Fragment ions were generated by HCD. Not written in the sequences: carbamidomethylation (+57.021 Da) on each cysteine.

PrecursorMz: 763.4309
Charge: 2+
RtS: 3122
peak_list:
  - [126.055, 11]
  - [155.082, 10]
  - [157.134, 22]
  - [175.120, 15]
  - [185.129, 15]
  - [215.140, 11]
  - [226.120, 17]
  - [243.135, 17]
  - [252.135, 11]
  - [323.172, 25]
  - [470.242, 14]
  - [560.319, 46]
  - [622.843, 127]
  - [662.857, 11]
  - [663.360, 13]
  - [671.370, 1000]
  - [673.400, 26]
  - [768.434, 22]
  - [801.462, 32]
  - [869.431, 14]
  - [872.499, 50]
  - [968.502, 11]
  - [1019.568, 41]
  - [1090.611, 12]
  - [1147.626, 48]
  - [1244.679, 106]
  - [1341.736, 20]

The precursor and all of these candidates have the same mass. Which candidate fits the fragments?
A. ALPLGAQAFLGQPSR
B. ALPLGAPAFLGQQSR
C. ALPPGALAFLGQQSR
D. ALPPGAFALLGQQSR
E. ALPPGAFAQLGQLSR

E, that is, ALPPGAFAQLGQLSR.

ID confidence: 99%
Assignments:
y1 175.120
y5 560.319
y6 673.400
y7 801.462
y8 872.499
y9 1019.568
y10 1090.611
y11 1147.626
y12 1244.679
y12++ 622.843
y13 1341.736
y13++ 671.370
b2 185.129
y13-NH3++ 662.857
a2 157.134
int(PG) 155.082
int(PGA) 226.120
int(PPG) 252.135
int(PPGA) 323.172
int(PPGAF) 470.242
y13-NH3++ isotope 663.360